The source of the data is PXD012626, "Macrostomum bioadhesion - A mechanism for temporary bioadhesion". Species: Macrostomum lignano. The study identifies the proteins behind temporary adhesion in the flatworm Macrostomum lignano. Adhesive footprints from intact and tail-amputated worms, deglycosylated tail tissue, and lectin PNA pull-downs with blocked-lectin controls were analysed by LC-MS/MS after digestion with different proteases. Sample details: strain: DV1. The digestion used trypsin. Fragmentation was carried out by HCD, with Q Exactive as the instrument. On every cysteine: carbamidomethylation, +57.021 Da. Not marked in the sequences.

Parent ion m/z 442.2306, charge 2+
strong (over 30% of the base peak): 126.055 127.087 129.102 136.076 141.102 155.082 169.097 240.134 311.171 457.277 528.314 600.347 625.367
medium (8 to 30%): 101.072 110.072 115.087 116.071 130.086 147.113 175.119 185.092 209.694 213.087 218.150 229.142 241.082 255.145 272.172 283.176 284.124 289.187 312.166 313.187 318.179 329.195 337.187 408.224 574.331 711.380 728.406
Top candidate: [+42.0106]-TDPAPAAAK [99%]
Modifications: acetylation on the N-terminus | Precursor mass error: +2.2 ppm | Explained intensity: 44% | Backbone bonds with an ion: 6 of 8 | Order taken from the database: T1-D2, P5-A6
Marked peaks: 147.113 is y1 | 218.150 is y2 | 289.187 is y3 | 457.277 is y5 | 229.142 is y5 2+ | 528.314 is y6 | 625.367 is y7 | 313.187 is y7 2+ | 129.102 is y1-H2O | 130.086 is y1-NH3 | 241.082 is b2-H2O | 116.071 is a1 | 240.134 is APA internal | 284.124 is DPA internal | 311.171 is APAA internal | 337.187 is PAPA internal | 408.224 is PAPAA internal